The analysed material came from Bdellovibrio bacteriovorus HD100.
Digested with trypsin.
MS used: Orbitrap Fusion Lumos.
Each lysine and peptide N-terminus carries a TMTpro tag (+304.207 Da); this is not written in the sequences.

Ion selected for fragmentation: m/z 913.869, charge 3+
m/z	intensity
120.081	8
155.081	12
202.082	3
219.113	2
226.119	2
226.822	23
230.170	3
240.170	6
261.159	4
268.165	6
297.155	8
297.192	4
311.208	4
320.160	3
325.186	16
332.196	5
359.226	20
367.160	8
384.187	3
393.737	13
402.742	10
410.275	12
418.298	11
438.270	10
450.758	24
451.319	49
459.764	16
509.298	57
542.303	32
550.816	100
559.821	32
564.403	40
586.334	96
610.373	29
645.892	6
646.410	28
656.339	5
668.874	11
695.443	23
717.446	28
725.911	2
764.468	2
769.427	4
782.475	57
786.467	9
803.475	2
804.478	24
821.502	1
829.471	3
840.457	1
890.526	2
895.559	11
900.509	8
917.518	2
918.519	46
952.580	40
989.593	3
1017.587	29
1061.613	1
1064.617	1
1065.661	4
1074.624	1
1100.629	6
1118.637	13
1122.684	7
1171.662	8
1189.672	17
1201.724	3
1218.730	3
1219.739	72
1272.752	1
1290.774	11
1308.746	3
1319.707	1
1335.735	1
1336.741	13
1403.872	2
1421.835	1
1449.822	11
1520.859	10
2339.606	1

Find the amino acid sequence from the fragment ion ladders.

The precursor has m/z 913.869 and charge 3+, which gives a neutral mass of 2738.585 Da.

y series, read from the C-terminus, starting from water plus a proton (19.018):
y1 451.319: +432.301 = K(+304.21)
y2 564.403: +113.084 = L/I
y3 695.443: +131.040 = M
y4 782.475: +87.032 = S
y5 895.559: +113.084 = L/I
y6 952.580: +57.021 = G
y7 1065.661: +113.081 = L/I
y8 1122.684: +57.023 = G
y9 1219.739: +97.055 = P
y10 1290.774: +71.035 = A
Beyond the last y ion, up to the whole peptide (MH+): 1448.82 = a stretch that the mass alone does not identify

b ions read from the N-terminal end; the starting point is a proton (1.007):
b1 418.298: +417.291 = L/I with the terminal +304.21
b3 646.410: +228.112 = a gap that may be D + L/I, or E + V, or M + P (this step gives no order)
b4 717.446: +71.036 = A
b5 804.478: +87.032 = S
b6 918.519: +114.041 = N
b7 1017.587: +99.068 = V
b8 1118.637: +101.050 = T
b9 1189.672: +71.035 = A
b10 1336.741: +147.069 = F
b11 1449.822: +113.081 = L/I
b12 1520.859: +71.037 = A

The steps fix L(228.112 Da)ASNVTAFLAPGLGLSMLK, where a mass stands for residues that they leave open. Leu and Ile weigh the same, so both are written L.

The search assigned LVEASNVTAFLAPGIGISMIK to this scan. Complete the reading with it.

The gap of 228.112 is VE, calculated 228.111.
Total: 2738.590 Da calculated, 2738.585 Da from the precursor.

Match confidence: almost certain
Ion assignments:
120.081: Imm-F
155.081: internal-PG
202.082: internal-SN
219.113: internal-AF
226.119: internal-APG
261.159: internal-FL
268.165: internal-PGI
320.160: internal-TAF
325.186: internal-PGIG
332.196: internal-AFL
418.298: b1
438.270: internal-PGIGI
451.319: y1
564.403: y2
610.373: y9²⁺
645.892: y10²⁺
646.410: b3
695.443: y3
717.446: b4
764.468: y4-H2O
782.475: y4
786.467: b5-H2O
804.478: b5
890.526: a6
895.559: y5
900.509: b6-H2O
918.519: b6
952.580: y6
989.593: a7
1017.587: b7
1065.661: y7
1100.629: b8-H2O
1118.637: b8
1122.684: y8
1171.662: b9-H2O
1189.672: b9
1201.724: y9-H2O
1219.739: y9
1290.774: y10
1308.746: a10
1319.707: b10-NH3
1336.741: b10
1421.835: a11
1449.822: b11
1520.859: b12